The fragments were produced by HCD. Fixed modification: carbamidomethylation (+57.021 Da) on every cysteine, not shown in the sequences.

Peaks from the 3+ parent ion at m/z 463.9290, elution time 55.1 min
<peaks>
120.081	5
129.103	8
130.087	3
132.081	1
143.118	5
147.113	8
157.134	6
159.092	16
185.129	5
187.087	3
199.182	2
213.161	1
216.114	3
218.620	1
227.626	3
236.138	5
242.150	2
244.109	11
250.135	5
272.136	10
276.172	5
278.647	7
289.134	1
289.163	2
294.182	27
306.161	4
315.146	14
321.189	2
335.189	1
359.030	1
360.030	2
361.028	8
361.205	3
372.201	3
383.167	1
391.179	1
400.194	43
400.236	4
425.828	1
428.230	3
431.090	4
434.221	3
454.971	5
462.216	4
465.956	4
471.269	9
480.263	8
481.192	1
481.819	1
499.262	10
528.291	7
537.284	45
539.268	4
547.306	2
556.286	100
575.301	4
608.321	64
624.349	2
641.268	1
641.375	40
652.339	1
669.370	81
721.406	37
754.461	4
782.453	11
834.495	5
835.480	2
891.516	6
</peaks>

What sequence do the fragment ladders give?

The precursor has m/z 463.9290 and charge 3+, which gives a neutral mass of 1388.765 Da.

The y series goes from the C-terminus, and its starting value is water plus a proton (19.018):
y1 147.113: +128.095 = K
y2 294.182: +147.069 = F
y3 480.263: +186.081 = W
y4 537.284: +57.021 = G
y5 608.321: +71.037 = A
y6 721.406: +113.085 = L/I
y7 834.495: +113.089 = L/I
y8 891.516: +57.021 = G
Subtracting the last y ion from MH+: 498.26 = a gap (residues unknown)

We read the b series from the N-terminus, starting from a proton (1.007):
b2 272.136: +271.129 = a gap that could be D + R
b3 400.194: +128.058 = Q
b4 499.262: +99.068 = V
b5 556.286: +57.024 = G
b6 669.370: +113.084 = L/I
b7 782.453: +113.083 = L/I

Putting the steps together: {271.129}QVGLLAGWFK. This is not a full sequence. L stands for leucine or isoleucine, which have the same mass.

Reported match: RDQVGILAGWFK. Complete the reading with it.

Gap 271.129 -> RD (271.128)
The whole peptide comes to 1388.756 Da, against 1388.765 measured.

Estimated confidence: near certain
Fragment assignments: 556.286 is b5, 669.370 is b6, 608.321 is y5, 537.284 is y4, 400.194 is b3, 641.375 is a6, 721.406 is y6, 294.182 is y2, 159.092 is imm W, 315.146 is int(AGW), 782.453 is b7, 244.109 is int(GW), 499.262 is b4, 272.136 is b2, 471.269 is a4, 129.103 is y1-H2O, 147.113 is y1, 480.263 is y3, 278.647 is b5^2, 528.291 is a5, 891.516 is y8, 157.134 is int(LA-CO), 834.495 is y7, 120.081 is imm F, 276.172 is y2-H2O, 185.129 is int(LA), 250.135 is b4^2, 754.461 is a7, 462.216 is int(AGWF), 428.230 is int(LAGW), 130.087 is y1-NH3, 216.114 is int(GW-CO), 372.201 is a3, 361.205 is y6^2, 242.150 is int(LAG), 835.480 is b8-H2O, 652.339 is b6-NH3, 391.179 is int(GWF), 335.189 is b6^2, 383.167 is b3-NH3